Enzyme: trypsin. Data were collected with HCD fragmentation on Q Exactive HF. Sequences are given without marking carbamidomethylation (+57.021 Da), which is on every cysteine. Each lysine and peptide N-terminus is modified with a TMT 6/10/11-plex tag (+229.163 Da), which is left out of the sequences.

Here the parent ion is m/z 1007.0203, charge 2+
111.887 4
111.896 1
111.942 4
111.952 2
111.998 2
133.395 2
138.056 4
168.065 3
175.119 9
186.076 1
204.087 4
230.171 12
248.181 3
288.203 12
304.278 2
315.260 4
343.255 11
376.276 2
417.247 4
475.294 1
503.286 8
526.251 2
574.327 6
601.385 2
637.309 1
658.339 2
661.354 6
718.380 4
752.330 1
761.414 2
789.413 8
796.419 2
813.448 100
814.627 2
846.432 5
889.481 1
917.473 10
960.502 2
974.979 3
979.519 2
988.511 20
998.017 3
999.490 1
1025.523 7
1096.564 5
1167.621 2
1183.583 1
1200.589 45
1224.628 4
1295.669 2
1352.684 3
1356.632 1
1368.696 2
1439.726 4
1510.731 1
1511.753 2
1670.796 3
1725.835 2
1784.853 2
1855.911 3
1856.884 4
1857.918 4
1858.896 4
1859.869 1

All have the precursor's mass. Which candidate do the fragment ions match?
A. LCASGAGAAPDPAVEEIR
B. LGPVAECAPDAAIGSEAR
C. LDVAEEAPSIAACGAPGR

A, namely LCASGAGAAPDPAVEEIR. b and y ions matched to peaks: 23 for A, 3 for B and 3 for C.

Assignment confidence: near certain
Identified fragments: 813.448 [y7] | 1200.589 [b11] | 988.511 [b9] | 230.171 [intact tag] | 288.203 [y2] | 343.255 [b1] | 917.473 [b8] | 175.119 [y1] | 789.413 [b6] | 503.286 [b2] | 1025.523 [y9] | 574.327 [b3] | 661.354 [b4] | 846.432 [b7] | 1096.564 [y10] | 718.380 [b5] | 315.260 [a1] | 1224.628 [y12] | 417.247 [y3] | 1439.726 [y15] | 1670.796 [y17] | 1352.684 [y14] | 998.017 [parent-H2O 2+] | 796.419 [y7-NH3] | 1295.669 [y13] | 526.251 [int(PAVEE)] | 761.414 [a6] | 1725.835 [b16] | 1368.696 [b13] | 475.294 [a2] | 889.481 [a8]